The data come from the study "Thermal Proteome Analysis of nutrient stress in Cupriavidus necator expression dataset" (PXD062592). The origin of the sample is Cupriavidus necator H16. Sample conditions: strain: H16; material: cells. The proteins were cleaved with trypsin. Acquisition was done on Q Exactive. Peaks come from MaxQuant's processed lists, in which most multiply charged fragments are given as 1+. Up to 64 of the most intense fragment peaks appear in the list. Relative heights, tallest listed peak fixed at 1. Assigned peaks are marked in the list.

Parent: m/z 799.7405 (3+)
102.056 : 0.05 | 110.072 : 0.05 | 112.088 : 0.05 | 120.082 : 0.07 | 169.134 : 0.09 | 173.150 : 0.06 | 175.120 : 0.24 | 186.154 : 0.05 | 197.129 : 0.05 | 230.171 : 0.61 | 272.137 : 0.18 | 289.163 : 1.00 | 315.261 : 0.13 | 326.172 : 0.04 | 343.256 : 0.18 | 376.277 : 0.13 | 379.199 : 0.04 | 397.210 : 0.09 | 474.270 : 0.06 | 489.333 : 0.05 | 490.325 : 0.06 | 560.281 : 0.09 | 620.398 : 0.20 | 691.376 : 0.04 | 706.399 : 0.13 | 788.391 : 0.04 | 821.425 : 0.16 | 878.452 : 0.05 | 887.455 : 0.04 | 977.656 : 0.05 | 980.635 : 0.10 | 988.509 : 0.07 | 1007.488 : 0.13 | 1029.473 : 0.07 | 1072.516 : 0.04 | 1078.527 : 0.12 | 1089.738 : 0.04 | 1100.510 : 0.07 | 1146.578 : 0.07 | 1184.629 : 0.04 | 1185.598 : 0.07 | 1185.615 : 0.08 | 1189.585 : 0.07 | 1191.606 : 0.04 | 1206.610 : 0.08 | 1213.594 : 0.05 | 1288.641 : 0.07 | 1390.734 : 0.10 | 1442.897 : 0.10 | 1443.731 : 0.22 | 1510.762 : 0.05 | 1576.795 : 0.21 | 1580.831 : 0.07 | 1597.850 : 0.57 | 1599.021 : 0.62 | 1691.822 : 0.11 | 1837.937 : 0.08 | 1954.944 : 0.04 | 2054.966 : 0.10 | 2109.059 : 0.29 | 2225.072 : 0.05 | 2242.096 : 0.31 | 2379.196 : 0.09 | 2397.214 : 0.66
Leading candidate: none found
Precursor neutral mass: 2396.200 Da